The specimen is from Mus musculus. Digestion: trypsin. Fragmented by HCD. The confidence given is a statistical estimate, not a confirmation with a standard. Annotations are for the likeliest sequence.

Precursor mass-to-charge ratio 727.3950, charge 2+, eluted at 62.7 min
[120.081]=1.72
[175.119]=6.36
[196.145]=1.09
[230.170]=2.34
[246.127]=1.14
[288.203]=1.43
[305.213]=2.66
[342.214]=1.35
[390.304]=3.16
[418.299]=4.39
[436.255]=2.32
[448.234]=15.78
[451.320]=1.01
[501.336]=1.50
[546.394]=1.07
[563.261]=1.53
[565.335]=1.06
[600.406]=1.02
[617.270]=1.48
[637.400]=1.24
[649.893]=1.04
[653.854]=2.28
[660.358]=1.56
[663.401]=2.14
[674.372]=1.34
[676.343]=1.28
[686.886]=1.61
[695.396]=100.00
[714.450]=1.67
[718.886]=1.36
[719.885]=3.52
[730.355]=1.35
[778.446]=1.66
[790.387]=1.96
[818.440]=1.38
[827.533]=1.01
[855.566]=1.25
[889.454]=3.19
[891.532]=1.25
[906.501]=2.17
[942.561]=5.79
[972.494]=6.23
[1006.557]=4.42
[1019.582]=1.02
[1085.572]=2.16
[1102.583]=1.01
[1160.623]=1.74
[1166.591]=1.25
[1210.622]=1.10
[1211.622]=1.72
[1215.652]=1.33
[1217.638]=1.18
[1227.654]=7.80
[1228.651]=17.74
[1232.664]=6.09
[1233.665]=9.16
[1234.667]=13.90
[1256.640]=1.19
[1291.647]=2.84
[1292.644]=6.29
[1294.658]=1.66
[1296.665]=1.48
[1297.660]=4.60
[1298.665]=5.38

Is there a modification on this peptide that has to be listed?
Yes, list a TMTpro tag on the N-terminus, oxidation on M2 and carbamidomethylation on C7.

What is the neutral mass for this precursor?
Subtract 1.00728 from the m/z and multiply the result by 2: 1452.775 Da.

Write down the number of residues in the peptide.
Residues: 9.

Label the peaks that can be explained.
175.119 -> y1 +R, 288.203 -> y2 +I, 448.234 -> y3 +C[+57.0215], 563.261 -> y4 +D, 676.343 -> y5 +L, 790.387 -> y6 +N, 889.454 -> y7 +V, 418.299 -> b1 +[+304.2071]-L, 565.335 -> b2 +M[+15.9949], 778.446 -> b4 +VN, 891.532 -> b5 +L, 1006.557 -> b6 +D, 1166.591 -> b7 +C[+57.0215], 972.494 -> y8-CH4SO, 501.336 -> b2-CH4SO, 600.406 -> b3-CH4SO, 714.450 -> b4-CH4SO, 827.533 -> b5-CH4SO, 942.561 -> b6-CH4SO, 1102.583 -> b7-CH4SO, 390.304 -> a1, 695.396 -> p-CH4SO++, 718.886 -> p-NH3++, 305.213 -> whole tag

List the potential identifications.
[+304.2071]-LM[+15.9949]VNLDC[+57.0215]IR (confident)

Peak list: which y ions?
y1, y2, y3, y4, y5, y6 and y7.